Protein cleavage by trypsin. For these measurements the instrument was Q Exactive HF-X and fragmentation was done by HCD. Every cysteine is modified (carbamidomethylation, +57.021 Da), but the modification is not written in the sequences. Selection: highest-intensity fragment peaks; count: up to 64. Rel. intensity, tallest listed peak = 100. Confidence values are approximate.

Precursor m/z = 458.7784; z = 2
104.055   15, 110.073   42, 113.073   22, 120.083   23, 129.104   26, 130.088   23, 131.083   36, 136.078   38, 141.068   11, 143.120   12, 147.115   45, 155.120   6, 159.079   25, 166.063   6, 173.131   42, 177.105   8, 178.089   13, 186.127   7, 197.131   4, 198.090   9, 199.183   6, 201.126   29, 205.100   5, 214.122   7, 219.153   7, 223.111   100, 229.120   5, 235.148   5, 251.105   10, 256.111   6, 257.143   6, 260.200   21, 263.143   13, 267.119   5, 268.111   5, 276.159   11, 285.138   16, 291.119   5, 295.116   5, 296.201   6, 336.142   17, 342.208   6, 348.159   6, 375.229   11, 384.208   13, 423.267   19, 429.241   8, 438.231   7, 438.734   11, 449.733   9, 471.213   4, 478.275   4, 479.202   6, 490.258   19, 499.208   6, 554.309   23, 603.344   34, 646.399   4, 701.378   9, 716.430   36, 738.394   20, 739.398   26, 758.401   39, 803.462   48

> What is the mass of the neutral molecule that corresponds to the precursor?
915.542 Da [(m/z − 1.00728) × 2].

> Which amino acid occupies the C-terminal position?
Lysine, K.

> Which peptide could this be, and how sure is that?
LSIIDVEK
Posterior probability: 0.99

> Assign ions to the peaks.
y1-H2O 129.104, y1-NH3 130.088, y1 147.115, a2 173.131, b2 201.126, y2 276.159, b3-H2O 296.201, IID internal 342.208, y3 375.229, SIID internal 429.241, y4 490.258, y5 603.344, y6 716.430, y7 803.462

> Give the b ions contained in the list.
b2.